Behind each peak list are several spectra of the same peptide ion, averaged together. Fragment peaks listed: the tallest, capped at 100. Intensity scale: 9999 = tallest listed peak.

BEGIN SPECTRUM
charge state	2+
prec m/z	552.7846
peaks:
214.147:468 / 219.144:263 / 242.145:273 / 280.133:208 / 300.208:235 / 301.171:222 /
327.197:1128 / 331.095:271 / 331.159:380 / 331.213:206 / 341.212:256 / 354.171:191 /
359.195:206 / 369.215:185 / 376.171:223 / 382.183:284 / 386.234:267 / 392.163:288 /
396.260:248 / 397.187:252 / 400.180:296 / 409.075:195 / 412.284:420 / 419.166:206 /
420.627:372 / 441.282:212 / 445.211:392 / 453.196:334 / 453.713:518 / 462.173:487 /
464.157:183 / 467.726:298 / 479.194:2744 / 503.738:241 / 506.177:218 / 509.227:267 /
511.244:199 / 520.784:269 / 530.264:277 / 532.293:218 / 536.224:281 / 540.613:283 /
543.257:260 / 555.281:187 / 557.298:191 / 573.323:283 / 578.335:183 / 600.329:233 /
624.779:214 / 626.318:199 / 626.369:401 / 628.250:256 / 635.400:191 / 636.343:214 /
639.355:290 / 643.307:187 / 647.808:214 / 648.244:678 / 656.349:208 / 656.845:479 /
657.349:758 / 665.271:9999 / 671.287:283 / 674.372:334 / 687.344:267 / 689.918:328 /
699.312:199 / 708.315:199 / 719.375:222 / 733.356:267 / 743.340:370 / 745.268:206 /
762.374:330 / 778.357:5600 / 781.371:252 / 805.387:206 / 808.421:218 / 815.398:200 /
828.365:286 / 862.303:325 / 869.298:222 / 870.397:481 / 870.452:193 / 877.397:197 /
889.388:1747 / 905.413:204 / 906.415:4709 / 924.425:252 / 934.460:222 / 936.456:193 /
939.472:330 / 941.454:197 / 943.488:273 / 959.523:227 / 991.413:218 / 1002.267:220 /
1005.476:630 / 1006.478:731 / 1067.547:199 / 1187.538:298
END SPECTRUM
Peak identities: y3 +GC[Carbamidomethyl]R = 392.163 | y4 +S = 479.194 | y5 +W = 665.271 | y6 +I = 778.357 | y7 +Q = 906.415 | y7++ = 453.713 | y8 +V = 1005.476 | b3 +VVQ = 327.197 | y4-NH3 = 462.173 | y5-NH3 = 648.244 | y7-NH3 = 889.388 | internal-QI-CO = 214.147 | internal-QI = 242.145 | internal-VQI = 341.212 | y8 M+1 = 1006.478
Sequence: VVQIWSGC[Carbamidomethyl]R (confidence 0.99)
Modifications: carbamidomethylation on C8 | Elemental formula: C48H77N15O13S | Calculated mass: 1103.5546 Da | Bond coverage: 6 of 8

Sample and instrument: Taxon: Zea mays. Fragmented using CID.